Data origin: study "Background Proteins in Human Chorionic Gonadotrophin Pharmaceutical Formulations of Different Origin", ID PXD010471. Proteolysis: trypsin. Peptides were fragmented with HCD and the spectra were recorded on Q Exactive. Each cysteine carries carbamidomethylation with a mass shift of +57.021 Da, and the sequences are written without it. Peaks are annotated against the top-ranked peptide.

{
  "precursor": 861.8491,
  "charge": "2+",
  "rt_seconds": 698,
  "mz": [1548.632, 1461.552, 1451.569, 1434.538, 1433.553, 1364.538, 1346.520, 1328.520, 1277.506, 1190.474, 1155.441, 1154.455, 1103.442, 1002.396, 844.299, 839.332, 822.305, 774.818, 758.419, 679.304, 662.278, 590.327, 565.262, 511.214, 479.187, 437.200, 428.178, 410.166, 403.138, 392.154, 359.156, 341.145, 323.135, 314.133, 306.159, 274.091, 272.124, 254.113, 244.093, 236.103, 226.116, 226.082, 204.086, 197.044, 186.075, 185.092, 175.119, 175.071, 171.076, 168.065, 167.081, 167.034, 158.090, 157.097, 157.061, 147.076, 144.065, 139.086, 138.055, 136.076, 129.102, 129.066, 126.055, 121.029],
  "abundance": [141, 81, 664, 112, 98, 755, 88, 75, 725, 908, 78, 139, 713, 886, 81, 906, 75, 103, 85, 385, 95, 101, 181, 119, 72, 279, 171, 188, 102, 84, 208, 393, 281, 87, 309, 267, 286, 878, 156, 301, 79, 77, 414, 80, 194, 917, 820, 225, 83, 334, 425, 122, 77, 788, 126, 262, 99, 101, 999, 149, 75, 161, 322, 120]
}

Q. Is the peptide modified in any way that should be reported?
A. Modifications to report: none.

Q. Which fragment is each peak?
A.
y1 +R	175.119
y2 +M	306.159
y3 +M	437.200
y4 +Q	565.262
y5 +N	679.304
y6 +C	839.332
y7 +Y	1002.396
y8 +T	1103.442
y9 +S	1190.474
y10 +S	1277.506
y11 +S	1364.538
y12 +S	1451.569
y13 +P	1548.632
y13^2	774.818
b2 +SS	175.071
b3 +P	272.124
b4 +S	359.156
y1-NH3	158.090
y5-NH3	662.278
y6-NH3	822.305
y11-H2O	1346.520
y12-H2O	1433.553
y12-NH3	1434.538
b2-H2O	157.061
b3-H2O	254.113
b4-H2O	341.145
b5-H2O	428.178
a2	147.076
internal-SP-CO	157.097
internal-SP-H2O	167.081
internal-SP	185.092
internal-CNQ	403.138
immonium Y	136.076

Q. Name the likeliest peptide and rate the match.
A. SSPSSSSTYCNQMMR
ID confidence: 0.99

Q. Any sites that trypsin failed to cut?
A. Missed cleavages: none.

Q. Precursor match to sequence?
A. The calculated m/z equals 861.8476; accordingly, the error equals +1.7 ppm.

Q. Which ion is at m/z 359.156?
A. Identity of m/z 359.156: b4 - the first 4 residues (SSPS), charge 1+.

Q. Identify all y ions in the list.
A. y1, y2, y3, y4, y5, y6, y7, y8, y9, y10, y11, y12 and y13.